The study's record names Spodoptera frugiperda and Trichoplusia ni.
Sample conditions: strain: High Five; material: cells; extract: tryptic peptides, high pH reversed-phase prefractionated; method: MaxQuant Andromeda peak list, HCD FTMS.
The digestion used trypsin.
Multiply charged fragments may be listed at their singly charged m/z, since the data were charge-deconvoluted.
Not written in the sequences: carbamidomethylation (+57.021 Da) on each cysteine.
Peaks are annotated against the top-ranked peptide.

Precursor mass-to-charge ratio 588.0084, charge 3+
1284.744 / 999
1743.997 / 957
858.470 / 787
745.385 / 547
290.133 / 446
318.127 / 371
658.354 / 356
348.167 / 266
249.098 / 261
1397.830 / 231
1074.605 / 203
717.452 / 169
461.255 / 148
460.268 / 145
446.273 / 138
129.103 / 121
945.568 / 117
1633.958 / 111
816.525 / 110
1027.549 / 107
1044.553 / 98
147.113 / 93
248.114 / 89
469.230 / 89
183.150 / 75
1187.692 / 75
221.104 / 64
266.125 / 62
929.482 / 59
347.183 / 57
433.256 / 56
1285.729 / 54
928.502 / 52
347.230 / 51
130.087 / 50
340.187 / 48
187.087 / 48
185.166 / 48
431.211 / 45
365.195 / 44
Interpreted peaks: 129.10: y1-H2O, 130.09: y1-NH3, 147.11: y1, 248.11: b2-H2O, 249.10: b2-NH3, 266.13: b2, 340.19: int PLE, 347.18: b3-H2O, 347.23: y3, 348.17: b3-NH3, 365.20: b3, 460.27: b4-H2O, 461.26: b4-NH3, 469.23: int PLEE, 717.45: y6, 816.53: y7, 929.48: b8-NH3, 945.57: y8, 1027.55: b9-H2O, 1074.61: y9, 1187.69: y10, 1284.74: y11, 1397.83: y12, 1633.96: y14
Shortlist:
* QHVIPLEEVKLESLK	high, 99%
Modified residues: none
Molecular formula: C80H136N20O24
Monoisotopic mass: 1761.0036 Da
Error: -0.2 ppm
Explained intensity: 47%
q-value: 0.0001
Observed mass: 1761.003 Da